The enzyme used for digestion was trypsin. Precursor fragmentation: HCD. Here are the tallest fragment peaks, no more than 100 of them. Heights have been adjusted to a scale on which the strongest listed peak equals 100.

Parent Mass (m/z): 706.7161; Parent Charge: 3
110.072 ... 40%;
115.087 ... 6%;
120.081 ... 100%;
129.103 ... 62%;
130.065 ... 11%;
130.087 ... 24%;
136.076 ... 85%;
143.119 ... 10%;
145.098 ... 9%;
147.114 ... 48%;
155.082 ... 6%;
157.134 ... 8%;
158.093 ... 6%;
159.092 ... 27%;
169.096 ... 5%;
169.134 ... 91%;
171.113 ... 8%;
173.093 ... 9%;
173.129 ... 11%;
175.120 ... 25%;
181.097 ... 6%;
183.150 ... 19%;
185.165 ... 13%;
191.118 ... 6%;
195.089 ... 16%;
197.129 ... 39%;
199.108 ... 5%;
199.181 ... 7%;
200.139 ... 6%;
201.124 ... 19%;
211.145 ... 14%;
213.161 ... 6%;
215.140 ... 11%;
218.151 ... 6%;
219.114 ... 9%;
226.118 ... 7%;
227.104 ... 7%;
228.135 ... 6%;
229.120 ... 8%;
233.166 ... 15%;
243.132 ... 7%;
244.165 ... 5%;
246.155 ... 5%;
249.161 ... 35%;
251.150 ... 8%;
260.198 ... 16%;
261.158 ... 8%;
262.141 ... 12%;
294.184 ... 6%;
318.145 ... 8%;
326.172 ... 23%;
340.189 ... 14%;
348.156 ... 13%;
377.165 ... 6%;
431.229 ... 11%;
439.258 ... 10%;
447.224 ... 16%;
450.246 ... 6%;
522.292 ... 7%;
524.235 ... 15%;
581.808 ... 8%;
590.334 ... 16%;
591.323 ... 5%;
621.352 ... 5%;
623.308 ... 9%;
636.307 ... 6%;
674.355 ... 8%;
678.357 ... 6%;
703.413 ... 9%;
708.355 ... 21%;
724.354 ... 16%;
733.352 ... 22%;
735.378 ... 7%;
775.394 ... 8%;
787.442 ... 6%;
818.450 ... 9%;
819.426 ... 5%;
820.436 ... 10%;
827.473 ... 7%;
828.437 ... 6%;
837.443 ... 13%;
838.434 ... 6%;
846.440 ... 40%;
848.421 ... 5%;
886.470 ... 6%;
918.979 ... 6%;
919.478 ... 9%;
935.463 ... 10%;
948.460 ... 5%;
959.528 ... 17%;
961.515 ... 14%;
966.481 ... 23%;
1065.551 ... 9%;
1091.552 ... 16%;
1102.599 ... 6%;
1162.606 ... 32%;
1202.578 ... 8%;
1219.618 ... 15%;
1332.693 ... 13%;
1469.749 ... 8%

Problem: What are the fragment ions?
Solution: 175.120 -> y1 +R, 246.155 -> y2 +A, 636.307 -> y5 +NFE, 820.436 -> y7 +IA, 935.463 -> y8 +D, 1091.552 -> y10 +GV, 1219.618 -> y11 +Q, 1332.693 -> y12 +I, 1469.749 -> y13 +H, 735.378 -> y13++, 961.515 -> y17++, 197.129 -> b2 +PV, 294.184 -> b3 +P, 158.093 -> y1-NH3, 1202.578 -> y11-NH3, 169.134 -> a2, 340.189 -> internal-PLE, 348.156 -> internal-FEA, 439.258 -> internal-VPLE, 590.334 -> internal-PLEIH, 703.413 -> internal-PLEIHI, 110.072 -> immonium H, 120.081 -> immonium F

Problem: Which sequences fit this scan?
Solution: PVPLEIHIQGVDIANFEAR
Reliability: high